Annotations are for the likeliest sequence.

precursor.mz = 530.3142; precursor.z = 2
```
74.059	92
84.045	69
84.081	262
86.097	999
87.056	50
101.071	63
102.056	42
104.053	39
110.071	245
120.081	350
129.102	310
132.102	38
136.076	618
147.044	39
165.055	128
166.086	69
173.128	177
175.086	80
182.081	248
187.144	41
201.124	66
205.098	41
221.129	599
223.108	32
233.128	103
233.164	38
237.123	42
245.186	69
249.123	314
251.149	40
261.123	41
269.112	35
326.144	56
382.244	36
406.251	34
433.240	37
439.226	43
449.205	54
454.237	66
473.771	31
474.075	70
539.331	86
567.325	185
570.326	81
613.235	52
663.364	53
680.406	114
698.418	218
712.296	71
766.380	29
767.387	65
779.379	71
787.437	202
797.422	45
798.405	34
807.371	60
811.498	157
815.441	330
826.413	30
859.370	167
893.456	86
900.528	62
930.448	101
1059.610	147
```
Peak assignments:
132.102 → y1
245.186 → y2
382.244 → y3
570.326 → y5
698.418 → y6
811.498 → y7
406.251 → y7 2+
249.123 → b2
815.441 → b7
680.406 → y6-H2O
797.422 → b7-H2O
798.405 → b7-NH3
74.059 → a1
221.129 → a2
251.149 → int(HL)
326.144 → int(STH)
439.226 → int(STHL)
454.237 → int(KSTH)
84.081 → imm K-NH3
86.097 → imm L/I
110.071 → imm H
120.081 → imm F
Candidates, best first:
#1 TFIKSTHLL	99%
Monoisotopic mass: 1058.6124 Da | Precursor mass error: +1.3 ppm | Backbone bonds with an ion: 6 of 8 | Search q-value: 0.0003 | From protein: Zinc finger protein 264 (ZNF264, O43296) | Location: 239-247 | Measured neutral mass: 1058.614 Da

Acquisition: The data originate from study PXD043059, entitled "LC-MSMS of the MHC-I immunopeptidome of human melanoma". Material from Homo sapiens was analysed. Conditions of this sample: extract: MHC class I immunoprecipitated peptides. The peptides were measured without protease digestion. Instrument: orbitrap.